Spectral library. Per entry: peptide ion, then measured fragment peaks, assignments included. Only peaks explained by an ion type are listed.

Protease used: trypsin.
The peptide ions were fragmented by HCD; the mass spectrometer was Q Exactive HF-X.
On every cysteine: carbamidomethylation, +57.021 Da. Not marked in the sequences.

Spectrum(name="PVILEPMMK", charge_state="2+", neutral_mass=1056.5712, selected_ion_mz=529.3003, MZ=[104.05, 129.10, 130.09, 147.11, 169.14, 185.17, 197.13, 199.18, 213.16, 227.18, 229.10, 278.16, 310.22, 340.19, 356.22, 360.15, 409.20, 488.24, 506.25, 552.35, 617.29, 635.30, 748.38, 861.47, 960.54], intensity=[4, 9, 5, 9, 100, 10, 67, 9, 9, 5, 7, 13, 15, 2, 3, 6, 3, 2, 65, 5, 10, 10, 25, 52, 15], annotation=["immonium M", "y1-H2O", "y1-NH3", "y1", "a2", "internal VI-CO", "b2", "internal IL-CO", "internal VI", "internal IL", "internal PM", "y2", "b3", "internal LEP", "internal ILE", "internal PMM", "y3", "y4-H2O", "y4", "b5", "y5-H2O", "y5", "y6", "y7", "y8"])
Estimated probability: 99%

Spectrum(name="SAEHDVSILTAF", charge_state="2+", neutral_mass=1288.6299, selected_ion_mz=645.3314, MZ=[110.07, 120.08, 145.10, 166.09, 173.09, 187.15, 197.13, 201.13, 215.14, 237.13, 338.18, 518.26, 527.27, 540.21, 639.28, 708.30, 726.31, 821.39, 839.39, 952.48, 1035.52], intensity=[15, 66, 28, 100, 66, 13, 44, 19, 30, 76, 14, 26, 26, 24, 54, 42, 61, 83, 69, 44, 42], annotation=["immonium H", "immonium F", "internal TA-CO", "y1", "internal TA", "internal LT-CO", "internal LT-H2O", "internal SI", "internal LT", "y2", "y3", "b10-H2O²⁺", "b10²⁺", "b5", "b6", "b7-H2O", "b7", "b8-H2O", "b8", "b9", "b10-H2O"])
Estimated probability: 99%

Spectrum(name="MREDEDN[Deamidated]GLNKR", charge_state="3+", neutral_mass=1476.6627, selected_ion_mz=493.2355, MZ=[102.06, 136.06, 175.12, 294.19, 303.22, 351.70, 417.26, 487.23, 487.56, 532.23, 587.37, 661.27, 702.40, 776.30, 891.32, 948.35], intensity=[16, 24, 24, 100, 18, 55, 49, 56, 58, 42, 19, 26, 34, 45, 30, 17], annotation=["immonium E", "b2-NH3²⁺", "y1", "y5²⁺", "y2", "y6²⁺", "y3", "p-H2O³⁺", "p-NH3³⁺", "b4", "y5", "b5", "y6", "b6", "b7", "b8"])
Estimated probability: 99%

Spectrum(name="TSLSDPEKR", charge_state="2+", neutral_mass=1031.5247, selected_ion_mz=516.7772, MZ=[102.06, 161.09, 173.13, 175.12, 189.09, 201.13, 284.16, 303.22, 366.19, 422.74, 466.25, 529.32, 644.34, 731.38, 844.46], intensity=[9, 28, 13, 34, 39, 13, 25, 27, 9, 32, 27, 100, 17, 69, 34], annotation=["immonium E", "a2", "internal SL-CO", "y1", "b2", "internal SL", "b3-H2O", "y2", "y6²⁺", "y7²⁺", "y8²⁺", "y4", "y5", "y6", "y7"])
Estimated probability: 99%